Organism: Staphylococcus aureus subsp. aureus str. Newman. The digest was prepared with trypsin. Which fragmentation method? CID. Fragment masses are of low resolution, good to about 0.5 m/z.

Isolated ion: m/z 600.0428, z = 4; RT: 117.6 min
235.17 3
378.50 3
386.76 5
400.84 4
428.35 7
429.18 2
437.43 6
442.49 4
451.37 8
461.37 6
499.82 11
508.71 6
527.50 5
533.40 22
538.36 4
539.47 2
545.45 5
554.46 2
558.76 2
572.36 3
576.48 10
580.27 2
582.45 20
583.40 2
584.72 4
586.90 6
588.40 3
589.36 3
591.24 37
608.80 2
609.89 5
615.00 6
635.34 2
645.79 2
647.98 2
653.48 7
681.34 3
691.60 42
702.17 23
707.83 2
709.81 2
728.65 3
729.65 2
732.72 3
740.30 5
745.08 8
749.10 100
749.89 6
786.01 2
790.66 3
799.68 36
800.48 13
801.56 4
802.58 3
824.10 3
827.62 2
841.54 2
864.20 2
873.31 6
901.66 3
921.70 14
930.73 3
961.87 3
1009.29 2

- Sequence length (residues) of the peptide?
  It has 19 residues.

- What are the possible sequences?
  FKYVDFTDYEQVEKEITDK
P(correct): 0.99
Alternatives: none found

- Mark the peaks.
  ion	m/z
y9++	545.45
y10++	609.89
y11++	691.60
y12++	749.10
y13++	799.68
y13+++	533.40
y14+++	582.45
b4	538.36
y14-H2O+++	576.48
y15-H2O++	921.70
y17-H2O+++	702.17
y12+++ or b8-H2O++	499.82

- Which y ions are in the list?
  y9, y10, y11, y12, y13 and y14.

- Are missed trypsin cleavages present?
  The enzyme failed to cut after K2 and K14, giving a count of 2.

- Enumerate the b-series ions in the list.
  b4.